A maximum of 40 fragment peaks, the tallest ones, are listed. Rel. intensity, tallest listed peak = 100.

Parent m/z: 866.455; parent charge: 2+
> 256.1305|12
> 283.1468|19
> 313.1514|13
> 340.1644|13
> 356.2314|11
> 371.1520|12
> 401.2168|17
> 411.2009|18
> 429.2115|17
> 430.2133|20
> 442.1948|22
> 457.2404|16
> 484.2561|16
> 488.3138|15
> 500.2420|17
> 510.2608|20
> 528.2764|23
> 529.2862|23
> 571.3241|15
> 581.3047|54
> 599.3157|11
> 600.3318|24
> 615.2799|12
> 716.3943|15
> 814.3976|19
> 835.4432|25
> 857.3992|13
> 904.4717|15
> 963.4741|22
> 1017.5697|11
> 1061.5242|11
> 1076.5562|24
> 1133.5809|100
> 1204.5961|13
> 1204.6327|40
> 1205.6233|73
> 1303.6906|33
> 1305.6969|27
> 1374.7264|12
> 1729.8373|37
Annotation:
mz,ion
488.3138,y4
963.4741,y8
1076.5562,y9
1133.5809,y10
1204.6327,y11
1303.6906,y12
1374.7264,y13
429.2115,b6
528.2764,b7
599.3157,b8
340.1644,b5-18
411.2009,b6-18
510.2608,b7-18
581.3047,b8-18
401.2168,a6
Assignment: GSAAAAVAGLEC[Propionamide]ATLLDK (90%)
Molecular formula: C73H126N20O26S | Calculated monoisotopic mass: 1730.8873 Da | Share of listed intensity explained: 46% | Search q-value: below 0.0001 | From protein: Potassium voltage-gated channel subfamily B member 1 (KCNB1, Q14721) | Protein positions: 699-716 | Protein's organism: Homo sapiens | Neutral mass: 1730.895 Da | Order taken from the database: G1-A5, E11-T14, L15-K18

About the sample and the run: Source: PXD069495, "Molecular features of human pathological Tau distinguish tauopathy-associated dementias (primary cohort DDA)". The sample was prepared from Homo sapiens. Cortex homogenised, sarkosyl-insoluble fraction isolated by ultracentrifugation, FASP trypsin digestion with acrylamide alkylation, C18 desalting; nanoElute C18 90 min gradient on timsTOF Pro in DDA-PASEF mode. Digest: trypsin. What were the spectra measured on? timsTOF Pro.